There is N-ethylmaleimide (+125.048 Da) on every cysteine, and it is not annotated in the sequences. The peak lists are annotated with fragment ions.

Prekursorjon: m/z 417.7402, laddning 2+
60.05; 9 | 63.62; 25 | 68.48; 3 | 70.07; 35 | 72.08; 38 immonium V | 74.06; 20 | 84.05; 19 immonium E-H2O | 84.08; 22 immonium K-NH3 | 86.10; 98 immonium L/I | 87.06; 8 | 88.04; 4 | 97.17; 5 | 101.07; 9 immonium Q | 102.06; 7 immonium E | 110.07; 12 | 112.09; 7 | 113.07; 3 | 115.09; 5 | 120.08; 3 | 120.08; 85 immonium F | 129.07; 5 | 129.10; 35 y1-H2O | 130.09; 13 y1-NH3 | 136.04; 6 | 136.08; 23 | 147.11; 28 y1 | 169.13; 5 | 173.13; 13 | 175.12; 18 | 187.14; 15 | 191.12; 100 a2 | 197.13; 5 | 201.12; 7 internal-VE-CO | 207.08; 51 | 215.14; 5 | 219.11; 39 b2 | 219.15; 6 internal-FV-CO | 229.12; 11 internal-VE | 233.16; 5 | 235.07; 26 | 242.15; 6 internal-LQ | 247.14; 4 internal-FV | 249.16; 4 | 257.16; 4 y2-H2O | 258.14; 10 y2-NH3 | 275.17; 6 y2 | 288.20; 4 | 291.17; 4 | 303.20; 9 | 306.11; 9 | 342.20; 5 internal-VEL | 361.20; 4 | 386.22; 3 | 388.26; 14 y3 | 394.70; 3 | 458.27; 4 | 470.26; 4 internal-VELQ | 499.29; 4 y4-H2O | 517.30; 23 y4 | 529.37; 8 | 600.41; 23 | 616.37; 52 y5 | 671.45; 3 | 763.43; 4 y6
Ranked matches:
1) AFVELQK (confidence 99%)
Modified residues: none
Elemental formula: C39H63N9O11
Precursor mass error: +1.4 ppm
Intensity explained: 62%
Cleavages seen: 6 of 6
Protein match: Precocious dissociation of sisters 5, isoform A (pds5, A1Z8S6)
Protein positions: 485-491
Organism: Drosophila melanogaster
Stretches of unproven order: none

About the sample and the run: The origin of the sample is Drosophila melanogaster. The protease used was trypsin. Mass spectrometer: Q Exactive Plus. Fragmentation method: HCD.